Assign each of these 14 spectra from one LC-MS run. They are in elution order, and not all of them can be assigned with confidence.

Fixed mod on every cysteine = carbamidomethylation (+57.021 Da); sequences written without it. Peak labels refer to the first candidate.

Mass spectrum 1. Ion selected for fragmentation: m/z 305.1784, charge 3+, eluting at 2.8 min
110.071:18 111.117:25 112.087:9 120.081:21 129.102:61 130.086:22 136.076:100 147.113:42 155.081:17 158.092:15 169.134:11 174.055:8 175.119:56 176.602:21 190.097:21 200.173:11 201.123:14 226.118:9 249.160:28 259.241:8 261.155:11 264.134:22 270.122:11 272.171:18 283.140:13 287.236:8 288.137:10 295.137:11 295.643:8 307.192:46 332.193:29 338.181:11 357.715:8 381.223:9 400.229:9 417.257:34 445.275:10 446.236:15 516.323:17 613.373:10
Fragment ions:
- Imm-R-NH3, 112.087
- y1-NH3, 158.092
- y1, 175.119
- b3-H2O, 283.140
- y5++, 307.192
- y6++, 357.715
- y3-NH3, 400.229
- y3, 417.257
- y4, 516.323
- y5, 613.373
Call: QATPVNKR - confident
Modified residues: none
Elemental formula: C38H68N14O12
Mass error: -0.8 ppm
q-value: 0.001

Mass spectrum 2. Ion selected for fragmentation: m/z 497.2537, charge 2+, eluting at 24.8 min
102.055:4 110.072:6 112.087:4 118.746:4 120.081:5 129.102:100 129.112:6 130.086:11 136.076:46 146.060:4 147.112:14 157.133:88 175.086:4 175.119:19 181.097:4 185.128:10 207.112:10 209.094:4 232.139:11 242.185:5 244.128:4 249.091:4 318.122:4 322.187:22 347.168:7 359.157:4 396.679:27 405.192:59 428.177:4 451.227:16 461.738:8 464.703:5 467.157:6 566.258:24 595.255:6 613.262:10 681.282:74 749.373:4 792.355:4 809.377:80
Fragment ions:
- Imm-E, 102.055
- Imm-R-NH3, 112.087
- Imm-F, 120.081
- Imm-R, 129.112
- a2, 157.133
- y1, 175.119
- b2, 185.128
- internal-IK, 242.185
- internal-KD, 244.128
- y2, 322.187
- internal-KDD, 359.157
- y6-NH3++, 396.679
- y6++, 405.192
- y3, 451.227
- y7++, 461.738
- y4, 566.258
- y5, 681.282
- y6-NH3, 792.355
- y6, 809.377
Call: AIKDDEFR - confident
Modified residues: none
Elemental formula: C43H68N12O15
Mass error: +0.1 ppm
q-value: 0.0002

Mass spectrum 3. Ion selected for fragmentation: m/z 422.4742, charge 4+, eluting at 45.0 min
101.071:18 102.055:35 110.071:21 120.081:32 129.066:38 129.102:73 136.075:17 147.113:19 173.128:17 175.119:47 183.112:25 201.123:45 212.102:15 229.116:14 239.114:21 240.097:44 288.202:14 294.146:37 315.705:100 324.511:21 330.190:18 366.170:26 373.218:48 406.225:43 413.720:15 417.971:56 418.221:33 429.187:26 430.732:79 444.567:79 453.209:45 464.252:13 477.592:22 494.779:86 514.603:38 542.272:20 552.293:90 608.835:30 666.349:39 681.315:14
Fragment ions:
- a1, 101.071
- internal-SL-CO, 173.128
- y1, 175.119
- internal-SL-H2O, 183.112
- internal-SL, 201.123
- internal-DL, 229.116
- b2-H2O, 239.114
- b2-NH3, 240.097
- y5++, 315.705
- y8+++, 330.190
- y6++, 373.218
- y10+++, 406.225
- p-H2O++++, 417.971
- p-NH3++++, 418.221
- y7++, 430.732
- y11+++, 444.567
- b4-H2O, 453.209
- y12+++, 477.592
- y8++, 494.779
- y9++, 552.293
- y10++, 608.835
- y11++, 666.349
- b6-H2O, 681.315
Call: QQVDLDKDDVSLRR - confident
Modified residues: none
Elemental formula: C69H119N23O26
Mass error: -1.2 ppm
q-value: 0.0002

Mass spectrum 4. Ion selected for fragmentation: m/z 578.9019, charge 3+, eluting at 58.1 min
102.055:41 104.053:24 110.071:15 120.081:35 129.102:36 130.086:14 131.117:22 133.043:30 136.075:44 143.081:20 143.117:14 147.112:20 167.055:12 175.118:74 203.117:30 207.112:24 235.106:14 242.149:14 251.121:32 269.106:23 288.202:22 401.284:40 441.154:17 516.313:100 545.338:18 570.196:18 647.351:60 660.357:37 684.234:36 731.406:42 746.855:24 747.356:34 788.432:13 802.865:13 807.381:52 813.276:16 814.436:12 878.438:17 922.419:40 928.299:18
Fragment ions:
- Imm-E, 102.055
- Imm-M, 104.053
- Imm-H, 110.071
- Imm-C(cam), 133.043
- y1, 175.118
- b2, 269.106
- y2, 288.202
- y3, 401.284
- b4, 441.154
- y4, 516.313
- b5, 570.196
- y5, 647.351
- b6, 684.234
- y6, 807.381
- b7, 813.276
- y7, 922.419
- b8, 928.299
Call: MHGDENEDCMDLLR - confident
Modified residues: only the fixed ones
Elemental formula: C67H107N21O27S3
Mass error: +1.8 ppm
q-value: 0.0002

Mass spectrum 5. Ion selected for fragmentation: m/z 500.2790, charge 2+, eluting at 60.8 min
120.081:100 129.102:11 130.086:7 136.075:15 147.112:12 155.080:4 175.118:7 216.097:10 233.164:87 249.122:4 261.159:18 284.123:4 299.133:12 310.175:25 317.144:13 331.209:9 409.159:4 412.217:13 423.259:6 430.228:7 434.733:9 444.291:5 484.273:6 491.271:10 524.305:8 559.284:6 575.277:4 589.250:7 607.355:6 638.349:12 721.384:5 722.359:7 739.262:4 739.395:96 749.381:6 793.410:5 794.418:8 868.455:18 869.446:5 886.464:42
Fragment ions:
- Imm-F, 120.081
- y1-H2O, 129.102
- y1-NH3, 130.086
- Imm-Y, 136.075
- y1, 147.112
- internal-TN, 216.097
- a2, 233.164
- internal-FT, 249.122
- b2, 261.159
- internal-TNT-H2O, 299.133
- y2, 310.175
- internal-TNT, 317.144
- y3, 423.259
- internal-TNTL, 430.228
- y7-H2O++, 434.733
- p-H2O++, 491.271
- y4, 524.305
- b5-H2O, 559.284
- y5, 638.349
- y6-H2O, 721.384
- y6, 739.395
- y7-H2O, 868.455
- y7, 886.464
Call: LFTNTLYK - confident
Modified residues: none
Elemental formula: C48H74N10O13
Mass error: -0.2 ppm
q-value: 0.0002

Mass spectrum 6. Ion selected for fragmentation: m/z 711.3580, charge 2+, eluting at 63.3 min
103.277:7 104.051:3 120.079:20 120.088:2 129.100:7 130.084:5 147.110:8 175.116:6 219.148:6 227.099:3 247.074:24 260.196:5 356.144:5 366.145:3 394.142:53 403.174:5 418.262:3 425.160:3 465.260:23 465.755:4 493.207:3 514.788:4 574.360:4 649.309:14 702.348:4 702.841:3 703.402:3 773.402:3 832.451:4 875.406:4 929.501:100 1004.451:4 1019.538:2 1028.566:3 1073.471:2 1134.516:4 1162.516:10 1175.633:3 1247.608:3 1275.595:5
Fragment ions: no ion series assigned
Call: no reliable match

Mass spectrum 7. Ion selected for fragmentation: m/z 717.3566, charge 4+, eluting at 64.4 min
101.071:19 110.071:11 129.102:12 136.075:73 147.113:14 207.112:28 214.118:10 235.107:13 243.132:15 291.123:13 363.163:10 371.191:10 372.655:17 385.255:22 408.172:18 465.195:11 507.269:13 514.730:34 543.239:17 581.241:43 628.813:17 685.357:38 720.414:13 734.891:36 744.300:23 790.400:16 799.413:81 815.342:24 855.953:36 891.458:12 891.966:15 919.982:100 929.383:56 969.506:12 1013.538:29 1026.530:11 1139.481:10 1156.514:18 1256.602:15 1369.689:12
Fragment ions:
- Imm-Q, 101.071
- Imm-H, 110.071
- y1-H2O, 129.102
- Imm-Y, 136.075
- y1, 147.113
- internal-YA-CO, 207.112
- internal-NV, 214.118
- internal-YA, 235.107
- internal-IE, 243.132
- b5++, 291.123
- internal-GAIE, 371.191
- b6++, 372.655
- b7++, 408.172
- b8++, 465.195
- y9++, 507.269
- b9++, 514.730
- b10++, 543.239
- b5, 581.241
- y11++, 628.813
- y12++, 685.357
- y13++, 734.891
- b6, 744.300
- y14-H2O++, 790.400
- y14++, 799.413
- b7, 815.342
- y15++, 855.953
- y16++, 891.458
- y16++ iso1, 891.966
- y17++, 919.982
- b8, 929.383
- y18++, 969.506
- y9, 1013.538
- y19++, 1026.530
- b11-NH3, 1139.481
- b11, 1156.514
- y11, 1256.602
- y12, 1369.689
Call: HTNNNYANVGAIEVINEPRPQTSAEK - confident
Modified residues: none
Elemental formula: C121H192N38O43
Mass error: -1.1 ppm
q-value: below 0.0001
Protein: glucan 1,3-beta-glucosidase (MARPO_0023s0008, A0A2R6XC23)
Organism: Marchantia polymorpha

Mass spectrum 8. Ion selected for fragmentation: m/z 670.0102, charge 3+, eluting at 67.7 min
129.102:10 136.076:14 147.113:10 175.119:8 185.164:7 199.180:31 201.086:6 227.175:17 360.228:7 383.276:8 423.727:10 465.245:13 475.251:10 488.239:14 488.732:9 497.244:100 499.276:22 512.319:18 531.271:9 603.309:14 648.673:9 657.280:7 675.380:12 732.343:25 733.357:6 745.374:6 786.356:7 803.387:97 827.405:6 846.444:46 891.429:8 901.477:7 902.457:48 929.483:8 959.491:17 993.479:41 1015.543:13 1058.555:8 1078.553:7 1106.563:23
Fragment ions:
- Imm-Y, 136.076
- y1, 175.119
- a2, 199.180
- b2, 227.175
- p-CH4SO+++, 648.673
- y13++, 745.374
- y15++, 891.429
- y8, 959.491
- y9, 1058.555
Call: LLEYGNM(ox)LVAEQDNVKR - fairly confident
Modified residues: oxidation on M7
Elemental formula: C86H142N24O29S
Mass error: -0.4 ppm
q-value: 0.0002

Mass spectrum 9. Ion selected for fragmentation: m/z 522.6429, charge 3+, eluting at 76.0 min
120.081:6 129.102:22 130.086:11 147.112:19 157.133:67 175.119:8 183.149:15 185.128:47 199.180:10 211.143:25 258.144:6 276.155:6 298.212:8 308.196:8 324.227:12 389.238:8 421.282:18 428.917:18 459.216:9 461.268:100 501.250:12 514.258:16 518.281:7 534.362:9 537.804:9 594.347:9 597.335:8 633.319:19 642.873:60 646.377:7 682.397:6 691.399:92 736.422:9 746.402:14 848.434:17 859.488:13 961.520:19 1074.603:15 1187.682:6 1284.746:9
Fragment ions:
- y1-H2O, 129.102
- y1-NH3, 130.086
- y1, 147.112
- a2, 157.133
- internal-PL-CO, 183.149
- b2, 185.128
- internal-PL, 211.143
- y2-H2O, 258.144
- y2, 276.155
- internal-PPL, 308.196
- internal-PLI, 324.227
- y3, 389.238
- internal-PPLI, 421.282
- y11+++, 428.917
- y12+++, 461.268
- y4-NH3, 501.250
- y4, 518.281
- internal-PPLII, 534.362
- y9++, 537.804
- y10++, 594.347
- y11++, 642.873
- y5, 646.377
- y12-H2O++, 682.397
- y12++, 691.399
- y7, 848.434
- y8, 961.520
- y9, 1074.603
- y10, 1187.682
- y11, 1284.746
Call: LAPPLIISDKELEK - confident
Modified residues: none
Elemental formula: C72H124N16O22
Mass error: -0.5 ppm
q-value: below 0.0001
Protein: Uncharacterized protein (AXG93_1962s1670, A0A176WDP0)
Organism: Marchantia polymorpha

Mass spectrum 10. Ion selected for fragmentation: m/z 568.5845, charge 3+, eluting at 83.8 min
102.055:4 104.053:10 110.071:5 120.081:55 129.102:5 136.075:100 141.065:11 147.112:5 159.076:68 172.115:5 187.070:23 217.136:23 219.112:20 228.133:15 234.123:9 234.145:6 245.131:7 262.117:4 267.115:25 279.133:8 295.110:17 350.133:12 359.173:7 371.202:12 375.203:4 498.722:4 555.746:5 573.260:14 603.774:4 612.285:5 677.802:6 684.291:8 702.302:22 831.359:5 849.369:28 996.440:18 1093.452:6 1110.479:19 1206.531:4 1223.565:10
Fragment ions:
- Imm-E, 102.055
- Imm-M, 104.053
- Imm-H, 110.071
- Imm-F, 120.081
- y1-H2O, 129.102
- Imm-Y, 136.075
- y1, 147.112
- a2, 159.076
- b2, 187.070
- internal-ML-CO, 217.136
- internal-LN, 228.133
- internal-NF-CO, 234.123
- y2, 234.145
- internal-ML, 245.131
- internal-NF, 262.117
- internal-YM-CO, 267.115
- internal-YM, 295.110
- b3, 350.133
- internal-MLN, 359.173
- y3, 371.202
- internal-LNF, 375.203
- y8++, 498.722
- y9++, 555.746
- y5, 573.260
- y10-NH3++, 603.774
- y10++, 612.285
- y11++, 677.802
- y6-H2O, 684.291
- y6, 702.302
- y7-H2O, 831.359
- y7, 849.369
- y8, 996.440
- y9-NH3, 1093.452
- y9, 1110.479
- y10-NH3, 1206.531
- y10, 1223.565
Call: DAYMLNFFESDHSK - confident
Modified residues: none
Elemental formula: C76H106N18O25S
Mass error: +1.1 ppm
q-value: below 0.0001

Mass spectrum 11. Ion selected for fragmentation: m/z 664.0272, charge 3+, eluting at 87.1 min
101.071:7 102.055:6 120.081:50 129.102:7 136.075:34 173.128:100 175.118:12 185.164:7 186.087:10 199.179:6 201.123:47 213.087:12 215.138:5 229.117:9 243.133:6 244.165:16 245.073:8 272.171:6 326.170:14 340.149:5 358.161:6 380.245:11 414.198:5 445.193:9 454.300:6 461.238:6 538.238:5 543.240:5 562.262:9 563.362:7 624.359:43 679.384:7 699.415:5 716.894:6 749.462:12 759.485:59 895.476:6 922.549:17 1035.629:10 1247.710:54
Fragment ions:
- Imm-Q, 101.071
- Imm-E, 102.055
- Imm-F, 120.081
- Imm-Y, 136.075
- a2, 173.128
- y1, 175.118
- internal-GQ, 186.087
- b2, 201.123
- internal-PD, 213.087
- internal-LE-CO, 215.138
- internal-DL, 229.117
- internal-LE, 243.133
- internal-PDL, 326.170
- internal-LED-H2O, 340.149
- internal-LED, 358.161
- y6++, 380.245
- internal-DLGQ, 414.198
- b4, 445.193
- y4, 563.362
- y10++, 624.359
- y11-H2O++, 679.384
- y12++, 716.894
- y6, 759.485
- y15++, 895.476
- y7, 922.549
- y8, 1035.629
- y10, 1247.710
Call: SLEDLGQPDLYPVFLKR - confident
Modified residues: none
Elemental formula: C92H144N22O27
Mass error: +1.3 ppm
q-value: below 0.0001
Protein: MI domain-containing protein (AXG93_4343s1630, A0A176VVE9)
Organism: Marchantia polymorpha

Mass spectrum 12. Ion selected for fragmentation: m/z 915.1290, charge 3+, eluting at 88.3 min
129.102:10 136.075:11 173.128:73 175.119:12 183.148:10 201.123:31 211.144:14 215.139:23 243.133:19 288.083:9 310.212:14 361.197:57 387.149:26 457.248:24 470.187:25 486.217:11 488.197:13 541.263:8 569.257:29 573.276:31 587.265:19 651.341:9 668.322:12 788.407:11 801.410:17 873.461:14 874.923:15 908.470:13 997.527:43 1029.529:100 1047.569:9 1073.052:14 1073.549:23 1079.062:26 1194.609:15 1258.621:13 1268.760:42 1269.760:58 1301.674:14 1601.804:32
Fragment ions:
- a2, 173.128
- y1, 175.119
- internal-PL-CO, 183.148
- b2, 201.123
- internal-PL, 211.144
- internal-GDD, 288.083
- internal-VPL, 310.212
- y2, 361.197
- internal-VGDD, 387.149
- internal-PLVM(ox), 457.248
- b5-H2O, 470.187
- b5, 488.197
- b6-H2O, 569.257
- y4, 573.276
- b6, 587.265
- b7-H2O, 668.322
- y6, 788.407
- y13++, 801.410
- y14++, 874.923
- y17-CH4SO++, 997.527
- y17++, 1029.529
- y18++, 1079.062
- y10, 1258.621
- y13, 1601.804
Call: TVGDDVVPLVM(ox)PFVQENVSKPDWR - fairly confident
Modified residues: oxidation on M11
Elemental formula: C123H191N31O38S
Mass error: -1.3 ppm
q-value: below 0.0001
Protein: Importin N-terminal domain-containing protein (AXG93_369s1380, A0A176VSM4)
Organism: Marchantia polymorpha

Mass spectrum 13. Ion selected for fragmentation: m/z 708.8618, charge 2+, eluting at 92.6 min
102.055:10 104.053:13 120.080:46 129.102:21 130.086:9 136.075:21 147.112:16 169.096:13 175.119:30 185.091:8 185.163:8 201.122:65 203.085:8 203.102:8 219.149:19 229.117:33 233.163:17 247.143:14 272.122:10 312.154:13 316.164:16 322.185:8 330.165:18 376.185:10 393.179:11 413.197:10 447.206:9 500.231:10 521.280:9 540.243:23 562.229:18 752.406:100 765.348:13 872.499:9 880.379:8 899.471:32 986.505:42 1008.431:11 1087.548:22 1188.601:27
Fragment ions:
- Imm-F, 120.080
- y1, 175.119
- internal-PS, 185.091
- a2, 201.122
- internal-TT, 203.102
- internal-FV-CO, 219.149
- b2, 229.117
- internal-FV, 247.143
- b3-H2O, 312.154
- y2, 322.185
- b3, 330.165
- b4-H2O, 413.197
- b5-H2O, 500.231
- y6, 752.406
- y7, 899.471
- y8, 986.505
- y9, 1087.548
- y10, 1188.601
Call: DITTSFPSFVFR - confident
Modified residues: none
Elemental formula: C67H97N15O19
Mass error: +0.4 ppm
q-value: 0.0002

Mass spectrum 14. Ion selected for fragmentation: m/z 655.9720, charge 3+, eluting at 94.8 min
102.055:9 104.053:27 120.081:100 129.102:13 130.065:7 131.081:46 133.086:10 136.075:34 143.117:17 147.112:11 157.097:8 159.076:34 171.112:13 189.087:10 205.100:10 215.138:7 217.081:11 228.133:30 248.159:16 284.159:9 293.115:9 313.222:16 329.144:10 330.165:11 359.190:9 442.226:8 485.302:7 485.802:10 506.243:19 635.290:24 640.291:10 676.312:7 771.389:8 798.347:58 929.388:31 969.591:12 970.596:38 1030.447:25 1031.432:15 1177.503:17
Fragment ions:
- Imm-E, 102.055
- Imm-M, 104.053
- Imm-F, 120.081
- y1-H2O, 129.102
- a2, 131.081
- Imm-Y, 136.075
- y1, 147.112
- b2, 159.076
- internal-ST, 189.087
- internal-TL, 215.138
- internal-SE, 217.081
- y2, 248.159
- b4-H2O, 329.144
- internal-LSE, 330.165
- y3-H2O, 359.190
- b5-H2O, 442.226
- y4, 506.243
- y5, 635.290
- b7, 676.312
- b8-H2O, 771.389
- y6, 798.347
- y7, 929.388
- y9, 1177.503
Call: SASTLSELFTMYEEETK - confident
Modified residues: none
Elemental formula: C85H132N18O33S
Mass error: +0.9 ppm
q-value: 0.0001
Protein: FAD-binding PCMH-type domain-containing protein (MARPO_0013s0153, A0A2R6XIP6)
Organism: Marchantia polymorpha

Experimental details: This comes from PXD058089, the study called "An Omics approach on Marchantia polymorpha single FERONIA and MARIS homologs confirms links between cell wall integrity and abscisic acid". The sample was sourced from Marchantia polymorpha. The sample: run type: fraction series; material: thallus with rhizoids; pooled conditions: Tak-1, Tak-2, Mpfer-1, Mpmri-1; extract: strong cation exchange fractionation; fraction: SCX fraction 8. The proteins underwent trypsin digestion. Setup: Q Exactive Plus, HCD.